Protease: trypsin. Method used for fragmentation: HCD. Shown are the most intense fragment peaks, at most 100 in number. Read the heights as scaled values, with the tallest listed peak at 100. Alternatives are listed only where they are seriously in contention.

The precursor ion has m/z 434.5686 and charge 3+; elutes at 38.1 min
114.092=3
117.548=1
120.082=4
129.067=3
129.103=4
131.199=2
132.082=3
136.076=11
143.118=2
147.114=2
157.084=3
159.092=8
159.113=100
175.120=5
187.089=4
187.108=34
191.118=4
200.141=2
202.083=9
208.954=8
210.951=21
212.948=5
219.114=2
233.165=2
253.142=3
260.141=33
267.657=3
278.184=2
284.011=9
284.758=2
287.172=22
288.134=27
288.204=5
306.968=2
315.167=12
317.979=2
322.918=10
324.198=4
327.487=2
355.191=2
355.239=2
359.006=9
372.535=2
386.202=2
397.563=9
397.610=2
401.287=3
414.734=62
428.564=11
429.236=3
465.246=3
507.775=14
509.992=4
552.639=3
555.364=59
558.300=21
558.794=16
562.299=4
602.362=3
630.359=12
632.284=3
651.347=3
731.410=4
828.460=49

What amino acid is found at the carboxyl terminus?
That is arginine (R).

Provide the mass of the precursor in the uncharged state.
Mass (neutral) 1300.684 Da, computed as (m/z − 1.00728) × 3.

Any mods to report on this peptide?
Nope.

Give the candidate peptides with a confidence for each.
SVTWPEEGKLR, probability 0.99

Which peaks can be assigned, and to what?
159.113  a_2
414.734  y_7++
828.460  y_7
187.108  b_2
260.141  internal-TW-CO
288.134  internal-TW
558.300  y_9++
507.775  y_8++
315.167  internal-EGK
428.564  prec-H2O+++
159.092  Imm-W
288.204  y_2
175.120  y_1
731.410  y_6
651.347  prec++
602.362  y_5
372.535  y_9+++
200.141  y_3-NH3++